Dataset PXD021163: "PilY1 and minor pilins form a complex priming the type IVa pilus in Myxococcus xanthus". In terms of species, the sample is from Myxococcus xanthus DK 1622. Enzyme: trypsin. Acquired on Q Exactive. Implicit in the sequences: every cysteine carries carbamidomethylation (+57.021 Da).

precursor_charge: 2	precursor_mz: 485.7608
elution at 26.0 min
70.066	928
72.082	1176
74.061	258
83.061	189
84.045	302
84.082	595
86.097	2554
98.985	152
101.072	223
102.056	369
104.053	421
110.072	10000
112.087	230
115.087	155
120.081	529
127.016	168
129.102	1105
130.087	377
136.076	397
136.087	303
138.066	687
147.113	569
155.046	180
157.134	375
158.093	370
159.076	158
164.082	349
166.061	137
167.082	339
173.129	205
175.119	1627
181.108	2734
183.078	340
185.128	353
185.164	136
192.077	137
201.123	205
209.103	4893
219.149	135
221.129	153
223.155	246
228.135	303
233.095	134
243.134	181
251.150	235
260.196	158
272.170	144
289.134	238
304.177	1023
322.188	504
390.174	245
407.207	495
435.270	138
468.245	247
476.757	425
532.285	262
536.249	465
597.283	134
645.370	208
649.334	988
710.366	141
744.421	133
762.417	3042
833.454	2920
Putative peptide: HALLETMR [very high, 99%]
Formula: C41H71N13O12S
Precursor error: +0.5 ppm
Share of listed intensity explained: 74%
Cleavages seen: 6 of 7
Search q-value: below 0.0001
Protein match: Mechanosensitive ion channel/cyclic nucleotide-binding domain protein (MXAN_2799, Q1D8K7)
Order not fixed by the main ion series: T6-M7
Fragment ions: 175.12 y1 | 407.21 y3 | 536.25 y4 | 649.33 y5 | 762.42 y6 | 833.45 y7 | 209.10 b2 | 322.19 b3 | 435.27 b4 | 158.09 y1-NH3 | 289.13 y2-NH3 | 304.18 b3-H2O | 181.11 a2 | 476.76 precursor-H2O++ | 157.13 int AL-CO | 185.13 int AL | 233.10 int TM | 243.13 int LE | 74.06 imm(T) | 84.05 imm(E-H2O) | 86.10 imm(L/I) | 102.06 imm(E) | 104.05 imm(M) | 110.07 imm(H) | 112.09 imm(R-NH3)